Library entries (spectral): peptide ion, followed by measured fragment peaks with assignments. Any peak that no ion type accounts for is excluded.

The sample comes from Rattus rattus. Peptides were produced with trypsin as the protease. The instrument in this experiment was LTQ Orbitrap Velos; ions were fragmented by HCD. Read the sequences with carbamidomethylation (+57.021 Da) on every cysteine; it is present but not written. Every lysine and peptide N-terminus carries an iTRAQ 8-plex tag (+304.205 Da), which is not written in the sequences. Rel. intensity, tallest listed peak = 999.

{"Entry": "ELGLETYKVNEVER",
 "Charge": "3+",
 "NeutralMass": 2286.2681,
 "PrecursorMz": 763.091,
 "mzs": [929.53,846.48,745.38,717.44,689.45,646.32,629.29,604.36,547.34,532.27,519.34,434.25,406.26,403.23,343.16,305.21,304.16,244.09,175.12,158.09,136.08,102.05],
 "intensities": [91,119,324,169,99,278,101,523,191,80,88,999,126,226,118,169,101,110,656,85,305,153],
 "ann": ["b(6)-H2O+","b(5)+","y(6)+","b(4)+","a(4)+","y(5)+","y(5)-NH3+","b(3)+","b(2)+","y(4)+","a(2)+","b(1)+","a(1)+","y(3)+","VNE internal","intact tag","y(2)+","NE internal","y(1)+","y(1)-NH3+","imm Y","imm E"]}
Match confidence: 0.99

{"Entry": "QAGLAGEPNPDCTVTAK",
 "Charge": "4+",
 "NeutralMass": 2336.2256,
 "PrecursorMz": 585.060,
 "mzs": [931.51,802.47,745.45,703.86,674.41,623.40,561.33,522.35,504.30,451.32,433.27,305.21,102.06],
 "intensities": [207,134,148,105,317,456,588,476,106,999,262,205,240],
 "ann": ["b(7)+","b(6)+","b(5)+","y(10)++","b(4)+","y(3)+","b(3)+","y(2)+","b(2)+","y(1)+","b(1)+","intact tag","imm E"]}
Match confidence: 0.99

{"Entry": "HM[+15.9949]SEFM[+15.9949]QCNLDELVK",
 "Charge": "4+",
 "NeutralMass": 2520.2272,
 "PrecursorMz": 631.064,
 "mzs": [1099.48,952.45,805.38,751.82,751.31,663.47,614.28,589.30,550.39,550.25,476.73,451.32,442.27,414.27,403.19,305.21,275.08,245.08,133.04,110.07,102.06],
 "intensities": [72,101,80,142,126,89,207,62,523,288,351,999,194,73,218,103,86,111,79,101,97],
 "ann": ["b(6)+","b(5)+","b(4)+","b(9)++ isotope","b(9)++","y(3)+","b(7)++","b(2)+","y(2)+","b(6)++","b(5)++","y(1)+","b(1)+","a(1)+","b(4)++","intact tag","CN internal","DE internal","imm C(cam)","imm H","imm E"]}
Match confidence: 0.99

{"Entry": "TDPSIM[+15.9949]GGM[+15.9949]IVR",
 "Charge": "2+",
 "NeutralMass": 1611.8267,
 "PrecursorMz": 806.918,
 "mzs": [584.35,521.28,503.27,406.26,387.27,274.19,257.16,175.12,158.09,112.09],
 "intensities": [207,670,182,127,148,167,263,999,224,118],
 "ann": ["y(6)-CH4SO+","b(2)+","b(2)-H2O+","b(1)+","y(3)+","y(2)+","y(2)-NH3+","y(1)+","y(1)-NH3+","imm R-NH3"]}
Match confidence: 0.99